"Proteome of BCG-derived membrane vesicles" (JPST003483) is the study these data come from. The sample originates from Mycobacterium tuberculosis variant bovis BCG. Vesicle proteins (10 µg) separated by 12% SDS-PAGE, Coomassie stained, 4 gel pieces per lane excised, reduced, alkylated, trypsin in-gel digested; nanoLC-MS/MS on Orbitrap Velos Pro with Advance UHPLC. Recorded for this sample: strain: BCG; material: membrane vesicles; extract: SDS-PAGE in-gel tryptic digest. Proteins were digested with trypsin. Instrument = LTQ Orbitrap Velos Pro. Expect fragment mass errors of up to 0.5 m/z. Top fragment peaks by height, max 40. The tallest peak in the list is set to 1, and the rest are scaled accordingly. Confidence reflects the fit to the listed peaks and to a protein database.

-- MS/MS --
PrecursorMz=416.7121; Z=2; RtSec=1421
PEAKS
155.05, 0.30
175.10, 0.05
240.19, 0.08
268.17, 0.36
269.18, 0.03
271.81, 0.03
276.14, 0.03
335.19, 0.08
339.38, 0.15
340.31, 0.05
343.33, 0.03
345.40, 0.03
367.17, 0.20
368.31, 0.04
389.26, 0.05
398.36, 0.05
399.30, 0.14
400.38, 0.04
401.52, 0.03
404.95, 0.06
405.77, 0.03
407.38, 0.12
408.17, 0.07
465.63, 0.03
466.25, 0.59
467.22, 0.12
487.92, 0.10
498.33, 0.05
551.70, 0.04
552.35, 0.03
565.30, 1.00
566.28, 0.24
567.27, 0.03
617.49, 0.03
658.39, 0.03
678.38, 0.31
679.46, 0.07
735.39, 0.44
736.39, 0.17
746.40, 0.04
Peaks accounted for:
175.10 → y(1)
335.19 → y(2)
466.25 → y(3)
565.30 → y(4)
678.38 → y(5)
735.39 → y(6)
155.05 → b(2)
268.17 → b(3)
367.17 → b(4)
498.33 → b(5)
658.39 → b(6)
240.19 → a(3)
467.22 → y(3)+i
566.28 → y(4)+i
679.46 → y(5)+i
736.39 → y(6)+i
Rank 1: PGIVMC[+57.0215]R (99%)
Mods: carbamidomethylation on C6
Monoisotopic mass: 831.4095 Da
Precursor mass error: +0.2 ppm
Matched intensity: 76%
Bonds covered: 6 of 6
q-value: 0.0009
Protein: Bacterioferritin BfrA (bfr, P9WPQ9)
Species: Mycobacterium tuberculosis